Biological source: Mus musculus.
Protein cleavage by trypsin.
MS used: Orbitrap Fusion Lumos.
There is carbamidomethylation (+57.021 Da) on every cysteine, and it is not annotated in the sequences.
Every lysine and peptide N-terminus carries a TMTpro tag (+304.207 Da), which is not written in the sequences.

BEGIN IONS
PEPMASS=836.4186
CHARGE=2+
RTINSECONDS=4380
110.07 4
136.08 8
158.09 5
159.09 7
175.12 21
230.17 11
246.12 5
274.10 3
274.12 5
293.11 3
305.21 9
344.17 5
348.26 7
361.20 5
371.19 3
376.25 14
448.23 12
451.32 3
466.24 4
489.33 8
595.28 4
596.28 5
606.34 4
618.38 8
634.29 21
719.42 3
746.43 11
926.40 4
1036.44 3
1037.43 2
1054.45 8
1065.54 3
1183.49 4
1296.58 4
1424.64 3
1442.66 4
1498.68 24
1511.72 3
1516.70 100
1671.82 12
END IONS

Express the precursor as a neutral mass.
1670.823 Da, where the mass equals 2 times (m/z − 1.00728).

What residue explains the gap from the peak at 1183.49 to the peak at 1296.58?
The spacing comes out at 113.09. That corresponds to leucine or isoleucine (L/I), residue mass 113.08.

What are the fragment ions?
ion	m/z
immonium Y	136.08
y1-NH3	158.09
immonium W	159.09
y1	175.12
int(SW-CO)	246.12
int(GES)	274.10
int(SW)	274.12
int(YE)	293.11
cleaved tag	305.21
y2-NH3	344.17
a1	348.26
y2	361.20
int(LEQ)	371.19
b1	376.25
y3	448.23
b2	489.33
b3	618.38
y5	634.29
b4	746.43
y7	926.40
y8-H2O	1036.44
y8-NH3	1037.43
y8	1054.45
y9	1183.49
y10	1296.58
precursor	1671.82

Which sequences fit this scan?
{"ALEQYEGESWR": 0.99}